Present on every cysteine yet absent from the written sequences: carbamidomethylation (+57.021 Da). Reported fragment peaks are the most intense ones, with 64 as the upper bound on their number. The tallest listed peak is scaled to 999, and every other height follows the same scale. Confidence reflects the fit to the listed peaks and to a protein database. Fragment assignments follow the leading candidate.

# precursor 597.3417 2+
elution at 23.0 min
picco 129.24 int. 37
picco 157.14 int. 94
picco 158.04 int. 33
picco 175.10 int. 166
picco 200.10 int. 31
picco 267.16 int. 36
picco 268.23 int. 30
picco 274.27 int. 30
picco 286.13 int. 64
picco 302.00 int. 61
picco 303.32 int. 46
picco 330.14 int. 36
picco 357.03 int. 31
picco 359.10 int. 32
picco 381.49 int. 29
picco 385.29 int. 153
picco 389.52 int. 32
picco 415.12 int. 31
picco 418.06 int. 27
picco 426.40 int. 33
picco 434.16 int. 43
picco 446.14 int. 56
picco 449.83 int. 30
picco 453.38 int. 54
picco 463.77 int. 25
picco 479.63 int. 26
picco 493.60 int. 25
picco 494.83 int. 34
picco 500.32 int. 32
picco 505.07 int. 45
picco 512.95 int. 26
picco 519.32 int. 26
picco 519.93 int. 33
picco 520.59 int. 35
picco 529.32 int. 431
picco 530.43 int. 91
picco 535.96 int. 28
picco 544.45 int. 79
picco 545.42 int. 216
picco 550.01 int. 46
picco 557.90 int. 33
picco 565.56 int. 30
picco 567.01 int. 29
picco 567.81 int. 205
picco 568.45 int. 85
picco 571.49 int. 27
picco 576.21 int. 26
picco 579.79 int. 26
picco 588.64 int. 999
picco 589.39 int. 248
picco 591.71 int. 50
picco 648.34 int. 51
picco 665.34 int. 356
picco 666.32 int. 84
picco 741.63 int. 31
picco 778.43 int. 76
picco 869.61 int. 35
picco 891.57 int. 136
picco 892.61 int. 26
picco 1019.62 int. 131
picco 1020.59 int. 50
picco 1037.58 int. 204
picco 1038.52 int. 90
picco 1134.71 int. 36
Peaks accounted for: {"129.24": "a1", "157.14": "y1-H2O", "175.10": "y1", "286.13": "y2-NH3", "303.32": "y2", "453.38": "b4", "519.32": "y9++", "529.32": "y4", "530.43": "y4 M+1", "588.64": "precursor-H2O++", "648.34": "b6-NH3", "665.34": "b6", "666.32": "b6 M+1", "778.43": "b7", "869.61": "y7", "891.57": "b8", "892.61": "b8 M+1", "1019.62": "b9", "1037.58": "y9", "1038.52": "y9 M+1"}
Assignment: RPAQPDLIQR (secure)
Modifications: none
Chemical formula: C51H88N18O15
Explained intensity: 58%
Cleavages seen: 7 of 9
From protein: LysR family transcriptional regulator (BK022_18770, A0A1S1NXM7)
Protein positions: 146-155
Taxon: Methylorubrum extorquens
Observed mass: 1192.669 Da
Stretches of unproven order: P2-A3, P5-D6

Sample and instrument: Organism of origin: Methylorubrum extorquens PA1. Sample conditions: strain: PA1; material: bacterial cells. enzyme=trypsin. For these measurements the instrument was Orbitrap Fusion and fragmentation was done by HCD. Low-resolution MS/MS; allow 0.5 m/z on fragment masses.